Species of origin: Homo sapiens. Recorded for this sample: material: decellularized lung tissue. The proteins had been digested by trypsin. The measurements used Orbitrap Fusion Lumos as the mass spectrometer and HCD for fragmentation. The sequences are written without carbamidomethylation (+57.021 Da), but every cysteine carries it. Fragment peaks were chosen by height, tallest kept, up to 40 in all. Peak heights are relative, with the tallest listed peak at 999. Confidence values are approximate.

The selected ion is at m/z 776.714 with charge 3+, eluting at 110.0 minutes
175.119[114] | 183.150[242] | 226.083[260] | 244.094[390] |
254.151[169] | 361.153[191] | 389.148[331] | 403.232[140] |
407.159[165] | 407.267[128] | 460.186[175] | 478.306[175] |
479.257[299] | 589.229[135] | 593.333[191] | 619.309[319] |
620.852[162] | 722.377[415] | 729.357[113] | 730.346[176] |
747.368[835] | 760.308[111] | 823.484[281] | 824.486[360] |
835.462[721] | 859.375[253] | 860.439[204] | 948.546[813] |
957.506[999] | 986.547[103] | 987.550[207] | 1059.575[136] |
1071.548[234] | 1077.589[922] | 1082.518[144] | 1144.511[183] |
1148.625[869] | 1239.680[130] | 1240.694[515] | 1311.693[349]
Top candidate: AN[+0.9840]DITDEVLDGLNPIQTDVER
Estimated confidence: strong, 90%
Calculated mass: 2327.1129 Da; Matched intensity: 30%; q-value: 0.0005; Neutral mass: 2327.120 Da; Order not fixed by the main ion series: A1-E7, L9-G11, P14-I15, T17-D18, V19-E20
Labelled peaks: y1 (175.119) | y3 (403.232) | y8(2+) (479.257) | y5 (619.309) | y6-18 (729.357) | y6-17 (730.346) | y6 (747.368) | b7 (760.308) | b8 (859.375) | y8 (957.506) | y9 (1071.548) | b11 (1144.511)